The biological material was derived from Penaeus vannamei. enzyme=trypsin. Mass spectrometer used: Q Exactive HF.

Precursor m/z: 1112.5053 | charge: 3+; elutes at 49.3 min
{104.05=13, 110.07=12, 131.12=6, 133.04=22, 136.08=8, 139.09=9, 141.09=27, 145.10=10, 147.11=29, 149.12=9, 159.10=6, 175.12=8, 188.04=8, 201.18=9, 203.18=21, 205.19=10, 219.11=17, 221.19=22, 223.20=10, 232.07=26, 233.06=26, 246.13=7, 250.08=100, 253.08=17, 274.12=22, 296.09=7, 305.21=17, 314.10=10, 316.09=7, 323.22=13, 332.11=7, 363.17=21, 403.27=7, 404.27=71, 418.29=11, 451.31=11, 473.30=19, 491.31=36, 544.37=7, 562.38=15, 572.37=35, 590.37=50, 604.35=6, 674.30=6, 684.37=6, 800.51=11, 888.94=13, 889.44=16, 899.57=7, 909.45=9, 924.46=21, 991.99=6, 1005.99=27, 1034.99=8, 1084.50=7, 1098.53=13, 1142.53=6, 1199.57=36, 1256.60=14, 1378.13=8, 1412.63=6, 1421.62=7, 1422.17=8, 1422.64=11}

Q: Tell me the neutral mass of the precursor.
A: 3334.494 Da = 3 × (m/z − 1.00728).

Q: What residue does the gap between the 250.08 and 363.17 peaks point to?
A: With a residue mass of 113.08, leucine or isoleucine (L/I) matches the gap of 113.09.

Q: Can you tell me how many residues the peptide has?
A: 27 residues long.

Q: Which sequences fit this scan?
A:
#1 (+304.21)-VSVPIVSDDEC(+57.02)RDAYGQSDIEDSMIC(+57.02)A: 0.99

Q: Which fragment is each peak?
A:
250.08: y2
404.27: b1
590.37: b3
1199.57: b19²⁺
491.31: b2
572.37: b3-H2O
1005.99: b15²⁺
232.07: y2-H2O
133.04: immonium C(cam)
274.12: internal IC(+57.02)
363.17: y3
924.46: b14²⁺
473.30: b2-H2O
889.44: b13²⁺+i
562.38: a3
1098.53: b17²⁺
888.94: b13²⁺
104.05: immonium M
800.51: b5
314.10: internal EDS-H2O
136.08: immonium Y
1378.13: b22²⁺
246.13: internal IC(+57.02)-CO
332.11: internal EDS
899.57: b6
1412.63: b23-H2O²⁺